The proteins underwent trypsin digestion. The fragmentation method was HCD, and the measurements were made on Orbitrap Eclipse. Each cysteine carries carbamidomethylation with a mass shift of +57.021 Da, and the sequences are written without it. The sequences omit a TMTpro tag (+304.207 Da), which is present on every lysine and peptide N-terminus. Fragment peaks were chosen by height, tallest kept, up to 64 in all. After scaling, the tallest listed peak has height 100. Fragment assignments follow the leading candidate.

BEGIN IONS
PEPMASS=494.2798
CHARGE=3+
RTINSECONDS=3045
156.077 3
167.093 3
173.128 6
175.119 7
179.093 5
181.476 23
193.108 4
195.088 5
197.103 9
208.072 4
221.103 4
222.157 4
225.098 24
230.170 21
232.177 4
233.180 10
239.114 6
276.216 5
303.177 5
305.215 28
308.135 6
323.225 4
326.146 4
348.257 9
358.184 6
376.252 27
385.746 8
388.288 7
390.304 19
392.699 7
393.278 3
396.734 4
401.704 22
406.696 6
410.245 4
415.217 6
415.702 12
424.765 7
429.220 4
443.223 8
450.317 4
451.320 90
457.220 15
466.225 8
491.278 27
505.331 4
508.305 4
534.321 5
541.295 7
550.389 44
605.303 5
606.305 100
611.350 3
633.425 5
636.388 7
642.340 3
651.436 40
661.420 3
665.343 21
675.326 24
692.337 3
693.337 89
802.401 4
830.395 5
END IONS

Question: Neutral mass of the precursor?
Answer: Multiplying (m/z − 1.00728) by 3 gives a neutral mass of 1479.818 Da.

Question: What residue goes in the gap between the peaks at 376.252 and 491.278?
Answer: The gap is 115.026, which matches aspartate (D), residue mass 115.027.

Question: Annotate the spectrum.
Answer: b3 = 606.305 | y1 = 451.320 | b4 = 693.337 | y2 = 550.389 | y3 = 651.436 | tag ion = 305.215 | b1 = 376.252 | b2 = 491.278 | b4-H2O = 675.326 | internal SH = 225.098 | a4 = 665.343 | b6-H2O 2+ = 457.220 | b5 2+ = 415.702 | a1 = 348.257 | internal SH-CO = 197.103 | b6 2+ = 466.225 | y4-H2O 2+ = 385.746 | b5-H2O 2+ = 406.696 | internal SHT-H2O = 308.135 | internal HT = 239.114 | y3-H2O = 633.425 | b5 = 830.395 | internal SHT = 326.146 | a5 = 802.401 | internal HT-H2O = 221.103

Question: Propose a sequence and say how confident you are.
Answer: ADDSHTVK
Est. probability: 99%

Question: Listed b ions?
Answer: b1, b2, b3, b4, b5 and b6.

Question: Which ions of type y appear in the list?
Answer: y1, y2 and y3.

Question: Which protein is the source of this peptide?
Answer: Transcription factor HIVEP2 (HIVEP2, P31629, Homo sapiens), residues 359 to 366; it is shared, with other genes numbering 1.